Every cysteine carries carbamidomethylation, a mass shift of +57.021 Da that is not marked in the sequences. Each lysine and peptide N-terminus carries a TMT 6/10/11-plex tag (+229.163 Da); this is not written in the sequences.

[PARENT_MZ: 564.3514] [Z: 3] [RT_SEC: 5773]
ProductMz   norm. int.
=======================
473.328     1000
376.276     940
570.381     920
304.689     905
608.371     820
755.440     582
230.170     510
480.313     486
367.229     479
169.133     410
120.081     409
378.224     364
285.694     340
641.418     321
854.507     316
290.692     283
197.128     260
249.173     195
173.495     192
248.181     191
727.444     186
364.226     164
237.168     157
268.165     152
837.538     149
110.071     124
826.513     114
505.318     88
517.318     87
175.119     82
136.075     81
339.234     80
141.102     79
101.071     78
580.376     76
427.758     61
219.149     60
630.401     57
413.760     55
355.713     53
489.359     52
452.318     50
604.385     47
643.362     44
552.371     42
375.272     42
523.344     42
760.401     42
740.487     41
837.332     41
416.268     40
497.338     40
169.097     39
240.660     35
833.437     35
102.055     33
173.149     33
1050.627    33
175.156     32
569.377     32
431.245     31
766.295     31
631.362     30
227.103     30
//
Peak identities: 376.276 (y1 +K) | 473.328 (y2 +P) | 237.168 (y2 2+) | 570.381 (y3 +P) | 285.694 (y3 2+) | 641.418 (y4 +A) | 740.487 (y5 +V) | 837.538 (y6 +P) | 367.229 (b1 +H) | 480.313 (b2 +L) | 240.660 (b2 2+) | 608.371 (b3 +Q) | 304.689 (b3 2+) | 755.440 (b4 +F) | 378.224 (b4 2+) | 854.507 (b5 +V) | 427.758 (b5 2+) | 1050.627 (b7 +PV) | 552.371 (y3-H2O) | 339.234 (a1) | 452.318 (a2) | 580.376 (a3) | 727.444 (a4) | 826.513 (a5) | 141.102 (int AP-CO) | 169.097 (int AP) | 169.133 (int VP-CO) | 197.128 (int VP) | 268.165 (int PVA) | 101.071 (Q immonium) | 110.071 (H immonium) | 120.081 (F immonium) | 230.170 (whole tag)
Assignment: HLQFVPVAPPK
Conf.: 0.99
Close rivals: none in contention
Modifications: only the fixed ones
Chemical formula: C76[13C]8H133N17[15N]2O17
Calculated mass: 1690.0336 Da
Precursor mass error: -0.7 ppm
Neutral mass: 1690.032 Da
Residues whose order the peaks leave open: none

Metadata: The specimen is from Sus scrofa domesticus. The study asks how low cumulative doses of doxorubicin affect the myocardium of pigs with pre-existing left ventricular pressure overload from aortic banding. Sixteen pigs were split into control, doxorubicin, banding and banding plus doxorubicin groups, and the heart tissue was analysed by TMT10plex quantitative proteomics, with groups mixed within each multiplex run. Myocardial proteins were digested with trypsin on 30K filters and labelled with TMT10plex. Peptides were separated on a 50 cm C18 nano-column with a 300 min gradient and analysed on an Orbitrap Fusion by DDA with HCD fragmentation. Sample conditions: strain: Large White; material: myocardial tissue. The enzyme used for digestion was trypsin. For these measurements the instrument was Orbitrap Fusion and fragmentation was done by HCD.